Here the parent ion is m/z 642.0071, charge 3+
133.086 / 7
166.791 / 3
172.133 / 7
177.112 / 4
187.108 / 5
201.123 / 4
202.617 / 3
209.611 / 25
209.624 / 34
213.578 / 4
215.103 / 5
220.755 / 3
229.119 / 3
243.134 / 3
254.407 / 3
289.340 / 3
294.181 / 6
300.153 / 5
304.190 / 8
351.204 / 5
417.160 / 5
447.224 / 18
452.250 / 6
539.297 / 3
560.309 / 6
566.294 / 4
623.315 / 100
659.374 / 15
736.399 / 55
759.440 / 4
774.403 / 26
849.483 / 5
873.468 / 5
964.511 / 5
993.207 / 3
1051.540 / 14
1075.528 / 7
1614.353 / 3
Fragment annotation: 187.108 is VS internal; 201.123 is DL-CO internal; 215.103 is VD internal; 229.119 is DL internal; 243.134 is LE internal; 294.181 is y2; 300.153 is GLE internal; 351.204 is y3; 417.160 is DVSD internal; 447.224 is b4; 452.250 is y4; 560.309 is b5; 566.294 is y5; 623.315 is y6; 659.374 is b6; 736.399 is y7; 774.403 is b7; 849.483 is y8; 873.468 is b8; 964.511 is y9; 1051.540 is y10; 1075.528 is b10
Peptide call: FGLELVDVSDLLGNTGFK
Match confidence: almost certain
Not ruled out: none found
Formula: C88H138N20O28; Precursor error: +0.3 ppm; Share of listed intensity explained: 72%; Taxon: Synechocystis sp.; Measured neutral mass: 1922.999 Da; Stretches of unproven order: F1-E4, F17-K18

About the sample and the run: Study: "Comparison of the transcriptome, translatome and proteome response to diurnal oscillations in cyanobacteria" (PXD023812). Sample origin: Synechocystis sp. PCC 6803 substr. GT-I. Recorded for this sample: strain: PCC 6803 substrain GT-I; material: cells; medium: BG-11; setting: turbidostat photobioreactor, artificial day-night light regime, 7% CO2. Proteins were cut into peptides with trypsin. The spectra come from Q Exactive HF, and fragmentation was by HCD.